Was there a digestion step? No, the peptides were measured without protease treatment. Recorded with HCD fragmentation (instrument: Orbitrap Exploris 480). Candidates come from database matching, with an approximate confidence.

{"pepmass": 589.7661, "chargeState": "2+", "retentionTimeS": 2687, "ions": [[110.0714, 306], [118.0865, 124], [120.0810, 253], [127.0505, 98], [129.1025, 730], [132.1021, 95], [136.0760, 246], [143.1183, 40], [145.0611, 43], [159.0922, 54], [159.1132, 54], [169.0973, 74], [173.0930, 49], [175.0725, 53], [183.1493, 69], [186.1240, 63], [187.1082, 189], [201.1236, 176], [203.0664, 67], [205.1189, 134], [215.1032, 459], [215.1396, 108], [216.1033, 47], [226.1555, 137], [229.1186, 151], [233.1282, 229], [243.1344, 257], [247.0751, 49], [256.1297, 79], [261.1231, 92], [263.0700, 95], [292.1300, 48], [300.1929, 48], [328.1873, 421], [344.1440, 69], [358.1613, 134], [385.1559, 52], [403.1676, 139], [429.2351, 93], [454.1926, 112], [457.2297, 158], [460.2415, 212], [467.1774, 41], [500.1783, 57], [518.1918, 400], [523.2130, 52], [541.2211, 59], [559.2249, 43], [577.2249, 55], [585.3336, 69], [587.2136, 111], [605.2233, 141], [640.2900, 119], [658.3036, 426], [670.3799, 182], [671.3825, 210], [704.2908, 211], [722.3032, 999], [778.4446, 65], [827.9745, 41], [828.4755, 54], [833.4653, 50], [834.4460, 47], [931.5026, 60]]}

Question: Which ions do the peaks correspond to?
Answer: 118.0865 (y1); 187.1082 (a2); 205.1189 (y2); 215.1032 (b2); 256.1297 (PGT internal); 300.1929 (a3); 328.1873 (b3); 358.1613 (DLE internal); 403.1676 (PGTM[+15.9949] internal); 429.2351 (a4); 457.2297 (b4); 467.1774 (y4); 518.1918 (PGTM[+15.9949]D internal); 605.2233 (PGTM[+15.9949]DS internal); 658.3036 (y7-CH4SO); 704.2908 (y7-H2O); 722.3032 (y7)

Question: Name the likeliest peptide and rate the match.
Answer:
#1 VDLEPGTM[+15.9949]DSV	99%

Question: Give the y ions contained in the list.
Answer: y1, y2, y4 and y7.

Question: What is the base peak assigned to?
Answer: For m/z 722.3032, the assignment is y7: the last 7 residues (PGTMDSV), charge 1+.